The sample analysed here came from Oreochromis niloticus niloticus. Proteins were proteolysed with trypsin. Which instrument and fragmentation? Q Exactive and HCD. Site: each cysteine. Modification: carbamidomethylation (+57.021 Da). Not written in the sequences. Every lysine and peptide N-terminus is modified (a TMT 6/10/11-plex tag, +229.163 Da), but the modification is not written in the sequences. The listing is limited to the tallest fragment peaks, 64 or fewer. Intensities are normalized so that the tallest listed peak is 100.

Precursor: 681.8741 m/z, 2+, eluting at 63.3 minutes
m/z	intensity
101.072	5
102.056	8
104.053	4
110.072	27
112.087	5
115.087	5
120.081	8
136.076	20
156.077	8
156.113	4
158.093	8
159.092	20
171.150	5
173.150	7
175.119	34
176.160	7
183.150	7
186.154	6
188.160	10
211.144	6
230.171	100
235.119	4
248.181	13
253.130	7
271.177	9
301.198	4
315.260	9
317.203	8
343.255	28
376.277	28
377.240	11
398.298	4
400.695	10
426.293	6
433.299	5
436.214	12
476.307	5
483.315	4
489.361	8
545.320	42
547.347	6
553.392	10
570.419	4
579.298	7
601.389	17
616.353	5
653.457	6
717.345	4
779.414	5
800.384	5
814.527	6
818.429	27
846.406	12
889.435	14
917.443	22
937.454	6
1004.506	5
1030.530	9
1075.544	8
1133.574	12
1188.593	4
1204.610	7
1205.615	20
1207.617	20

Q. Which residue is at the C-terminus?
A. Arginine, i.e. R.

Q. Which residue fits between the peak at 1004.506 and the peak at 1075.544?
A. The gap is 71.038, which matches alanine (A), residue mass 71.037.

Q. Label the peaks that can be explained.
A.
* 175.119 = y1 +R
* 545.320 = y4 +WAL
* 937.454 = y8
* 426.293 = b2 +PV
* 483.315 = b3 +G
* 818.429 = b6 +GYD
* 1004.506 = b7 +W
* 1075.544 = b8 +A
* 158.093 = y1-NH3
* 271.177 = y2-NH3
* 398.298 = a2
* 112.087 = immonium R-NH3
* 136.076 = immonium Y
* 159.092 = immonium W
* 230.171 = whole tag

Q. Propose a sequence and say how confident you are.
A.
#1 PVGGYDWALR	almost certain, 99%

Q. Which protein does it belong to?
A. SRCR domain-containing protein (LOC100708849, A0A669EE43), residues 455 to 464.